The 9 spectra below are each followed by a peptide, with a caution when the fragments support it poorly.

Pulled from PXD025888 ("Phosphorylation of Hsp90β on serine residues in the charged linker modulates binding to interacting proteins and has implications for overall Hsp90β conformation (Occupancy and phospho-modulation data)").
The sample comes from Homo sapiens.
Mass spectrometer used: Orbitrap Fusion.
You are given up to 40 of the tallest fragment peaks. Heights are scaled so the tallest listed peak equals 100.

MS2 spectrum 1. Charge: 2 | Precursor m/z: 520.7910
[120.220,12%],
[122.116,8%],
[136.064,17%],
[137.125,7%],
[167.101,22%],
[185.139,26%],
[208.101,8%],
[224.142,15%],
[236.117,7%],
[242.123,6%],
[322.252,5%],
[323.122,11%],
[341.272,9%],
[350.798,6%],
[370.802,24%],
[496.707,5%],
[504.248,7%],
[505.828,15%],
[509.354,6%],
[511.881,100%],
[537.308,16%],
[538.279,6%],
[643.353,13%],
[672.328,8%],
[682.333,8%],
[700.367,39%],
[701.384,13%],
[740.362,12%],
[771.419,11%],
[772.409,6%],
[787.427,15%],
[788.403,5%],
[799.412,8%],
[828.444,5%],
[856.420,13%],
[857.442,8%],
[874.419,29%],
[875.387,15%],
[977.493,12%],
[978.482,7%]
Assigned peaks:
- 787.427: y7
- 537.308: b5
- 700.367: b6 +Y
- 799.412: b7 +V
- 224.142: y2-H2O
- 857.442: y8-NH3
- 682.333: b6-H2O
Candidates, best first: {"R[Label:13C(6)15N(4)]SSPVYVGR[Label:13C(6)15N(4)]": "firm"}

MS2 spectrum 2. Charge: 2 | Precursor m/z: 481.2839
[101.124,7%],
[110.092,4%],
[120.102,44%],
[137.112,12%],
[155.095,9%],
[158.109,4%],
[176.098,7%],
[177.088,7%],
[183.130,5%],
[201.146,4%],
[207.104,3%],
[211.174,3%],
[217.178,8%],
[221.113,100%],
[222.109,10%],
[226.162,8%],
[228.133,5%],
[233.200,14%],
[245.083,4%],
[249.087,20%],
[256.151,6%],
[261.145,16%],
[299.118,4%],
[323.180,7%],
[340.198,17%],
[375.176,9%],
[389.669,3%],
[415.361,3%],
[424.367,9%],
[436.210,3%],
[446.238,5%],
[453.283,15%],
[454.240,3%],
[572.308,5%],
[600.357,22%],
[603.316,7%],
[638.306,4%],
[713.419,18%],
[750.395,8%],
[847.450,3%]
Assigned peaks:
- 226.162: y2 +AK[Label:13C(6)15N(2)]
- 340.198: y3 +N
- 453.283: y4 +L
- 600.357: y5 +F
- 713.419: y6 +I
- 137.112: y1-H2O
- 323.180: y3-NH3
Candidates, best first: {"TFIFLNAK[Label:13C(6)15N(2)]": "firm"}

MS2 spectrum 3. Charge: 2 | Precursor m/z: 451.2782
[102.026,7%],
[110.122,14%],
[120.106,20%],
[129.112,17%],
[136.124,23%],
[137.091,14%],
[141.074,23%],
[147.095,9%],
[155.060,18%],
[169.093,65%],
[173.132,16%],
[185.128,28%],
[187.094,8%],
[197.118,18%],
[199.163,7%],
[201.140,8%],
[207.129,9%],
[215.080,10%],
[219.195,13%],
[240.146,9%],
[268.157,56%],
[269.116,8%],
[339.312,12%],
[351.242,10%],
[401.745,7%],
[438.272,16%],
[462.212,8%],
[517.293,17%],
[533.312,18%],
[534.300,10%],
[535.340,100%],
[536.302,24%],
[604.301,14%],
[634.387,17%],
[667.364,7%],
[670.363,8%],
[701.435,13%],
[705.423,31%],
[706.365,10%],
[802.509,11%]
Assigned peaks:
- 185.128: y1 +R[Label:13C(6)15N(4)]
- 438.272: y4 +PGV
- 535.340: y5 +P
- 634.387: y6 +V
- 705.423: y7 +A
- 802.509: y8 +P
- 401.745: y8^2
- 268.157: b3 +VPA
Candidates, best first: {"VPAVPPGVR[Label:13C(6)15N(4)]": "firm"}

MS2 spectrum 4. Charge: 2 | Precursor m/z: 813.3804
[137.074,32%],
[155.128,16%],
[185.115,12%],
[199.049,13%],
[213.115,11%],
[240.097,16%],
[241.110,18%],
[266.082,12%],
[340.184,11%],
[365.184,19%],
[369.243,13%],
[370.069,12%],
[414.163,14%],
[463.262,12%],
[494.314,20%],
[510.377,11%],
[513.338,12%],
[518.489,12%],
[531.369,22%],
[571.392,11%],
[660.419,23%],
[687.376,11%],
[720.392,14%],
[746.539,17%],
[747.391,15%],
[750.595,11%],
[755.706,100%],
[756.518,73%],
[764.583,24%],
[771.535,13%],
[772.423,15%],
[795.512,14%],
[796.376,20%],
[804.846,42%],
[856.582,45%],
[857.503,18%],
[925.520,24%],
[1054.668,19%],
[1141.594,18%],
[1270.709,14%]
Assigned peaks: no ion series assigned
Candidates, best first: no reliable match

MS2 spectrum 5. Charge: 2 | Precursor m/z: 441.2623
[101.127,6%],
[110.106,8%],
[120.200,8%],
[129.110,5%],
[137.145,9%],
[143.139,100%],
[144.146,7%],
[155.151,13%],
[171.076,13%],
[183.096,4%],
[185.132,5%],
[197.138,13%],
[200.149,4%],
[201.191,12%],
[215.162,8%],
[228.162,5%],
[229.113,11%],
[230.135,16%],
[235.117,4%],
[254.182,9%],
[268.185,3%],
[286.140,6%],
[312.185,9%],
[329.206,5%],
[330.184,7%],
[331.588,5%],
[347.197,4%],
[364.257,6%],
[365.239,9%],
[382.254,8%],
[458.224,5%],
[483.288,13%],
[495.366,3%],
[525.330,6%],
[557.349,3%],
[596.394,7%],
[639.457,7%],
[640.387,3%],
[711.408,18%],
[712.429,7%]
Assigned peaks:
- 382.254: y3 +QVK[Label:13C(6)15N(2)]
- 483.288: y4 +T
- 596.394: y5 +L
- 711.408: y6 +D
- 286.140: b3 +GID
- 365.239: y3-NH3
- 347.197: y6-H2O^2
Candidates, best first: {"GIDLTQVK[Label:13C(6)15N(2)]": "firm"}

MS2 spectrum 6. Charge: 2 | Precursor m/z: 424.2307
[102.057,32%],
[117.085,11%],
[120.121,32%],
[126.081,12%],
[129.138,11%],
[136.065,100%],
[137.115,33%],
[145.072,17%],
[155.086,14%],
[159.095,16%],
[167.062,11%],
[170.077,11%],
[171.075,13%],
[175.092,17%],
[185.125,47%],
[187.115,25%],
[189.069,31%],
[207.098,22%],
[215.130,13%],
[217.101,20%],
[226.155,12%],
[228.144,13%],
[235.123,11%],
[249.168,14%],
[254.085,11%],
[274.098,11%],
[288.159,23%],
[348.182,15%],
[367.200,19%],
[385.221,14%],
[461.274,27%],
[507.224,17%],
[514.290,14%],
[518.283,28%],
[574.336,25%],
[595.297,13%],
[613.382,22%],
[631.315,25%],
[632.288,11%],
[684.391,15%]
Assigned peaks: no ion series assigned
Candidates, best first: no confident match

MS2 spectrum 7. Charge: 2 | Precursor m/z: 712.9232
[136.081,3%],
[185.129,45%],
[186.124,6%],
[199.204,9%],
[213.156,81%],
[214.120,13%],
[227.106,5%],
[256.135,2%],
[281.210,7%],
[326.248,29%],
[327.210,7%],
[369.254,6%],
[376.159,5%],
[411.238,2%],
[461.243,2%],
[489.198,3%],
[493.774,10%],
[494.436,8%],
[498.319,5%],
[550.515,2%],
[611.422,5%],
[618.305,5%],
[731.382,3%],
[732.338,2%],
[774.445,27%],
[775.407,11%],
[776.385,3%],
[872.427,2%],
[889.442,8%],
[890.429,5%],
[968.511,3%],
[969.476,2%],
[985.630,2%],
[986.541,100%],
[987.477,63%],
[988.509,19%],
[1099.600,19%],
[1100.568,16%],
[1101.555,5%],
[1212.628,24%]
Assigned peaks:
- 185.129: y1 +R[Label:13C(6)15N(4)]
- 369.254: y3 +IA
- 774.445: y6 +YLE
- 889.442: y7 +D
- 986.541: y8 +P
- 493.774: y8^2
- 1099.600: y9 +L
- 213.156: b2 +IV
- 326.248: b3 +I
- 872.427: y7-NH3
- 968.511: y8-H2O
- 969.476: y8-NH3
- 376.159: PDY internal
Candidates, best first: {"IVILPDYLEIAR[Label:13C(6)15N(4)]": "firm"}

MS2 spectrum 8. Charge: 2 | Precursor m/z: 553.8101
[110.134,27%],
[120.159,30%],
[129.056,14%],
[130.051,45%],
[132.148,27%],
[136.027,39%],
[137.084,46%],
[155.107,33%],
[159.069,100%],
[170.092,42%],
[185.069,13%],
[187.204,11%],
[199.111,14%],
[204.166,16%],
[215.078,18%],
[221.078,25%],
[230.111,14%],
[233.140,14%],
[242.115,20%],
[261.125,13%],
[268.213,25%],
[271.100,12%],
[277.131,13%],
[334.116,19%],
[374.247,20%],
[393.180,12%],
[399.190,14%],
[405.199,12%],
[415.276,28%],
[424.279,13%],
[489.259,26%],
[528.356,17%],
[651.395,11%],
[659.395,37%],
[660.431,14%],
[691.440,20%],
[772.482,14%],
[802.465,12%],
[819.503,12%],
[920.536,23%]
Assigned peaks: no ion series assigned
Candidates, best first: unknown

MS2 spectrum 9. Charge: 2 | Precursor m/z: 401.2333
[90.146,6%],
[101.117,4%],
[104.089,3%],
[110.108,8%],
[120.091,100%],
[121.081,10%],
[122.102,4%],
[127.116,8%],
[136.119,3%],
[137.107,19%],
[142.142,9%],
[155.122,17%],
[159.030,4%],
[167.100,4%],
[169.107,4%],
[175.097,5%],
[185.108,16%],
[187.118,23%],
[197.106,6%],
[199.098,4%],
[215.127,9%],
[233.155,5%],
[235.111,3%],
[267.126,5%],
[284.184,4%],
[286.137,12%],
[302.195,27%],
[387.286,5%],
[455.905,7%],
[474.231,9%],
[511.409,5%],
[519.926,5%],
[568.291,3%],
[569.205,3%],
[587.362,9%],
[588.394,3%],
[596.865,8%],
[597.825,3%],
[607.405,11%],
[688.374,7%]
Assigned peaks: no ion series assigned
Candidates, best first: unidentified